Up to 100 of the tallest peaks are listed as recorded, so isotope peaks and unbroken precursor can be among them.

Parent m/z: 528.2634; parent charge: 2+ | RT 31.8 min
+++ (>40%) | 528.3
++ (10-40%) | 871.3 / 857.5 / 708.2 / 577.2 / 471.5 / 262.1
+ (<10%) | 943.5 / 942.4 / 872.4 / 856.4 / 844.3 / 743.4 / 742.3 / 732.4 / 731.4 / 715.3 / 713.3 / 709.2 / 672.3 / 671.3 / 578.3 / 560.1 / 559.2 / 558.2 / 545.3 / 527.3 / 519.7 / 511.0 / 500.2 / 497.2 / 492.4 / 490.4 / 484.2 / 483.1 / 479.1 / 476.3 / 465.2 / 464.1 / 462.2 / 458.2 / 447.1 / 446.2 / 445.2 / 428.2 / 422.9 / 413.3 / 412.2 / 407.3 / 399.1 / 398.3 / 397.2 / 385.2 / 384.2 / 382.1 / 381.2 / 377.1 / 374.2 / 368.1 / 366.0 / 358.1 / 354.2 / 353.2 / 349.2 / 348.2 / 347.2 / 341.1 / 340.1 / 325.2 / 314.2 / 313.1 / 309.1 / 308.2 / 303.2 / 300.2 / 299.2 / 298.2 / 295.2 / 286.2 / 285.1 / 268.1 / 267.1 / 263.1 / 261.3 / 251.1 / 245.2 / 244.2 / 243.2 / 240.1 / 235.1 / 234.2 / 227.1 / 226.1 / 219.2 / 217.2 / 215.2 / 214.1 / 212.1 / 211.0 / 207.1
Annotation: 871.3 -> y7, 577.2 -> y5, 262.1 -> y2, 708.2 -> y6, 942.4 -> y8, 464.1 -> y4, 519.7 -> precursor-H2O++, 872.4 -> y7 isotope, 348.2 -> b3, 709.2 -> y6 isotope, 943.5 -> y8 isotope, 578.3 -> y5 isotope, 377.1 -> y3, 465.2 -> y4 isotope, 479.1 -> b4
Possible sequences:
* IAYMLSDSR (confident)
Precursor error: +0.5 ppm; Share of listed intensity explained: 25%; Cleavages seen: 7 of 8; Residues whose order the peaks leave open: S8-R9

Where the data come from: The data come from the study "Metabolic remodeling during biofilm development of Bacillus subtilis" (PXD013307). Sampled organism(s): Bacillus subtilis subsp. subtilis NCIB 3610 = ATCC 6051 = DSM 10. Sample conditions: strain: NCIB 3610; material: pellicle biofilm cells; time: 28 h. Digestion enzyme: trypsin. Dissociation method: HCD. Fragment tolerance: 0.5 m/z.